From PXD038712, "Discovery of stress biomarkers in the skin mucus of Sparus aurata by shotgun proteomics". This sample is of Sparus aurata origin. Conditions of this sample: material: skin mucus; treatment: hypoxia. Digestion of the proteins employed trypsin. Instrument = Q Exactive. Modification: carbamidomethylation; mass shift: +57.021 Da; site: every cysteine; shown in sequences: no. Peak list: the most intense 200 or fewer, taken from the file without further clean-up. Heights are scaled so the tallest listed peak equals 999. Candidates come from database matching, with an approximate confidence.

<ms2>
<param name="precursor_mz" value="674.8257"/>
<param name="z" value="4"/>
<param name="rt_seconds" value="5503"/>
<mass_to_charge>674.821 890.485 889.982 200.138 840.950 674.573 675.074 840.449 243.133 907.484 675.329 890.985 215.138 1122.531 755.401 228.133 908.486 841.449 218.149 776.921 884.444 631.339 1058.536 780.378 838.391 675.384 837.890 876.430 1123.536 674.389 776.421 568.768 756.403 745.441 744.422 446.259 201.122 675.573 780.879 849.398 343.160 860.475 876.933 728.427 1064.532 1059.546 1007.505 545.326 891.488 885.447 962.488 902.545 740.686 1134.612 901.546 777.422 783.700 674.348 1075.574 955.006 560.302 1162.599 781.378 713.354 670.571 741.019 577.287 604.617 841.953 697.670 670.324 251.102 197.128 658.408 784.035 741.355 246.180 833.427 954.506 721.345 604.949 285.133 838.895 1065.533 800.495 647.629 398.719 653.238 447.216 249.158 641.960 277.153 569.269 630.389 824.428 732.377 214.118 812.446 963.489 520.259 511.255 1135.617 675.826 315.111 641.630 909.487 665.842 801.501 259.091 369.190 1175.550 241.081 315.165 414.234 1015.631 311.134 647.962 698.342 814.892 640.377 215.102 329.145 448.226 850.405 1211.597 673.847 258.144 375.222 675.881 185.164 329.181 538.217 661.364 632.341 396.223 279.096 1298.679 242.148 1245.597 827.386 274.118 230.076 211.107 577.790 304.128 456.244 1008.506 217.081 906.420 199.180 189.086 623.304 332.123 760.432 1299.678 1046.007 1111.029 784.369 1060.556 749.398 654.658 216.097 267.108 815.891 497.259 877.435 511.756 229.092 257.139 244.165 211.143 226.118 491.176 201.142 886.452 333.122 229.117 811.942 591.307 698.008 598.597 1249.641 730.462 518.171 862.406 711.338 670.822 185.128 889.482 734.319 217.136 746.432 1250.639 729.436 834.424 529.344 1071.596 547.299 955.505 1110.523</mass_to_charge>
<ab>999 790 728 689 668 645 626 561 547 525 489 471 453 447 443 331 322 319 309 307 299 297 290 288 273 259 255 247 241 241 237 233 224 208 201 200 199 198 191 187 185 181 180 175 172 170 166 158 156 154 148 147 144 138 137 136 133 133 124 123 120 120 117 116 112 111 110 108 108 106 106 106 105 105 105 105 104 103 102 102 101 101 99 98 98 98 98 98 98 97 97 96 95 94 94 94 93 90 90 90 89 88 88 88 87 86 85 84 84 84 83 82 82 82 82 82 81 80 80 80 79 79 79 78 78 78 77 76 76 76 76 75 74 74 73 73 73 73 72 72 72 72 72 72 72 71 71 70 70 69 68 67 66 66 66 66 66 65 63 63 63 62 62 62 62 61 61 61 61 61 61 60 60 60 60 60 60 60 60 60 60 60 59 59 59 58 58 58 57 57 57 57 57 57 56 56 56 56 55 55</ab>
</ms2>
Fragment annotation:
a2 189.086
b2 217.081
y2 246.180
y3 375.222
y4 446.259
y5 545.326
y6 658.408
prec-H2O++++ 670.324
prec-NH3++++ 670.571
prec-NH3++++ isotope 670.822
prec++++ 674.821
prec++++ isotope 675.074
prec++++ 2nd isotope 675.329
y7 745.441
y8 860.475
y9 1007.505
y9 isotope 1008.506
y10-CH4SO 1058.536
y10-CH4SO isotope 1059.546
y10-CH4SO 2nd isotope 1060.556
y10 1122.531
y10 isotope 1123.536
Top candidate: DTSVIVEMDNSRNLDM[Oxidation]DSIVAEVK
Estimated confidence: 85%
Other possibilities: none found
Mods: oxidation on M16
Theoretical neutral mass: 2695.2681 Da
Precursor error: +2.1 ppm
Share of listed intensity explained: 17%
Cleavages seen: 10 of 23
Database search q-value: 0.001
Measured neutral mass: 2695.274 Da
Order not shown by the fragments: D1-T2, S3-L14, V23-K24